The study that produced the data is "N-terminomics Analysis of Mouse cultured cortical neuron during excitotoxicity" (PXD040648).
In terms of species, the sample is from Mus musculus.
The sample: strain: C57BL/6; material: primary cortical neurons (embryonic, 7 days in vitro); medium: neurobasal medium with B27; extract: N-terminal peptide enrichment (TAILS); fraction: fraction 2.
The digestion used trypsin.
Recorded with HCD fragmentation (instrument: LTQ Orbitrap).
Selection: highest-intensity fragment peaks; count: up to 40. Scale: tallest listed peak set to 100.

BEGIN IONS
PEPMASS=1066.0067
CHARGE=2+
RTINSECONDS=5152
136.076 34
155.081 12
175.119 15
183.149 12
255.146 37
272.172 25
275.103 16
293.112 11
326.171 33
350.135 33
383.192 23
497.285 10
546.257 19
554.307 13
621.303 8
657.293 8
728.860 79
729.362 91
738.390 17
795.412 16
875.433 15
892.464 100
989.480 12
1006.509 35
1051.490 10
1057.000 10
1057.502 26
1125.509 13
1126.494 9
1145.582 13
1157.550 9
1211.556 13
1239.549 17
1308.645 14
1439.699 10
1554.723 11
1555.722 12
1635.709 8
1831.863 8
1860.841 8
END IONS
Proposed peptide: (ac)-SYGPLDMYRNPGPSGPQPR
Conf.: 0.99
Other contenders: none close
Cleavages seen: 11 of 18
Protein: Syntaxin-12 (Stx12, Q9ER00)
Precursor neutral mass: 2129.999 Da
Peak labels: 175.119 = y1 +R, 272.172 = y2 +P, 497.285 = y4 +PQ, 554.307 = y5 +G, 738.390 = y7 +PS, 795.412 = y8 +G, 892.464 = y9 +P, 1006.509 = y10 +N, 728.860 = y13++ +MYR, 293.112 = b2 +(ac)-SY, 350.135 = b3 +G, 1125.509 = b9, 1239.549 = b10 +N, 255.146 = y2-NH3, 875.433 = y9-NH3, 989.480 = y10-NH3, 1145.582 = y11-NH3, 1308.645 = y12-NH3, 1439.699 = y13-NH3, 1554.723 = y14-NH3, 275.103 = b2-H2O, 657.293 = b6-H2O, 1211.556 = a10, 1057.000 = precursor-H2O++, 1057.502 = precursor-NH3++, 155.081 = int. GP, 326.171 = int. PLD, 383.192 = int. GPLD, 136.076 = imm. Y, 729.362 = y13++ isotope, 1555.722 = y14-NH3 isotope